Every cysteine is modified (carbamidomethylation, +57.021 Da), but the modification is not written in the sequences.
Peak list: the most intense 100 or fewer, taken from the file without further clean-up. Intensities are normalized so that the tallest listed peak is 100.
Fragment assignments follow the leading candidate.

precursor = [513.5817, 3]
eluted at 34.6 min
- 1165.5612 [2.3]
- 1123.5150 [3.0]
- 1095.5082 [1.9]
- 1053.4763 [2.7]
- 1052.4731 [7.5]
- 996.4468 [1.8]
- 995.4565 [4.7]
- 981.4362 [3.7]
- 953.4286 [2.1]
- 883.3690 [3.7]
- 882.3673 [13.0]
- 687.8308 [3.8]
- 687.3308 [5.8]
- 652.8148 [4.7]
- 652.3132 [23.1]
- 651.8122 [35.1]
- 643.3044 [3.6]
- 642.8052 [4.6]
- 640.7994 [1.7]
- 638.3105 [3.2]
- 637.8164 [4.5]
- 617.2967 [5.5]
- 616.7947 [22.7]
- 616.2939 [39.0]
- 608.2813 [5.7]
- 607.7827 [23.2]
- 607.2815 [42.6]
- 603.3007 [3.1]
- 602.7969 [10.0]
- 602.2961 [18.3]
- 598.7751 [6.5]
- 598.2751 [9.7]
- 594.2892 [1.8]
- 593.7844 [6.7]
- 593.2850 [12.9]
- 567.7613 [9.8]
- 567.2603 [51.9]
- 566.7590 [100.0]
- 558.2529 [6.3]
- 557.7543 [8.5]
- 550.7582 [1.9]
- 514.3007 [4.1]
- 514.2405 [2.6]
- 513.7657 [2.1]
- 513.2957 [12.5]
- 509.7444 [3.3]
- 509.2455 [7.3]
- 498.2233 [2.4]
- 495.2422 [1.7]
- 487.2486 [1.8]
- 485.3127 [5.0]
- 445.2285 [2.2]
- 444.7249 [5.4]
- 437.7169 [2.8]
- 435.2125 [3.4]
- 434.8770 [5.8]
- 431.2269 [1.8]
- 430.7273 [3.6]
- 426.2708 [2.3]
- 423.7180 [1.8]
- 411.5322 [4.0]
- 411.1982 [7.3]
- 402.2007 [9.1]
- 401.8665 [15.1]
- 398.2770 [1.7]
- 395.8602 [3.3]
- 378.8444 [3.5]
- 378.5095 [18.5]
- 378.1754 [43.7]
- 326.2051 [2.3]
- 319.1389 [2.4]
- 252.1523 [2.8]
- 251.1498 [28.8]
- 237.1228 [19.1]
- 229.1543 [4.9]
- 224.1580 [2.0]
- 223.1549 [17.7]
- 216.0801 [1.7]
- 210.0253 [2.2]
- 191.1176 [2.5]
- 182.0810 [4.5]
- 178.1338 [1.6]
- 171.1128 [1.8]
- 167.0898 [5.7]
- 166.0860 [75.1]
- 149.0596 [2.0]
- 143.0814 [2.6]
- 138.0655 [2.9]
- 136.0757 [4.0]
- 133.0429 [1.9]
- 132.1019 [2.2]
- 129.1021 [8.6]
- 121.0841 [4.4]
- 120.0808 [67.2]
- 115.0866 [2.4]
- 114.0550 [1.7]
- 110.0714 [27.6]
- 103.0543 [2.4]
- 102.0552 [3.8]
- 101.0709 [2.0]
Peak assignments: 166.09 = y1; 237.12 = y2; 251.15 = b2; 444.72 = b8 2+; 509.25 = b9 2+; 566.76 = b10 2+; 616.29 = b11 2+; 651.81 = b12 2+; 687.33 = b13 2+; 557.75 = b10-H2O 2+; 642.81 = b12-H2O 2+; 223.15 = a2; 115.09 = internal-AA-CO; 143.08 = internal-AA; 171.11 = internal-VA; 102.06 = E immonium; 110.07 = H immonium; 120.08 = F immonium; 121.08 = F immonium isotope; 167.09 = y1 isotope; 224.16 = a2 isotope; 252.15 = b2 isotope; 445.23 = b8 2+ isotope; 509.74 = b9 2+ isotope; 558.25 = b10-H2O 2+ isotope; 567.26 = b10 2+ isotope; 567.76 = b10 2+ 2nd isotope; 616.79 = b11 2+ isotope; 617.30 = b11 2+ 2nd isotope; 643.30 = b12-H2O 2+ isotope; 652.31 = b12 2+ isotope; 652.81 = b12 2+ 2nd isotope; 687.83 = b13 2+ isotope
Interpretation: HLSAREGHEDVAAF
Probability: 99%
Molecular formula: C66H99N21O22; Intensity explained: 60%; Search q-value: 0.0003; Species: Homo sapiens; Measured neutral mass: 1537.723 Da

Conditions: Origin (species): Homo sapiens. The sample: material: prefrontal cortex, sarkosyl-insoluble filament extract; clinical group: FTLD-TDP type C; extract: sarkosyl-insoluble, chymotrypsin digest; fraction: 1. Protease for the digest: chymotrypsin. Spectra from Q Exactive Plus, fragmentation method HCD.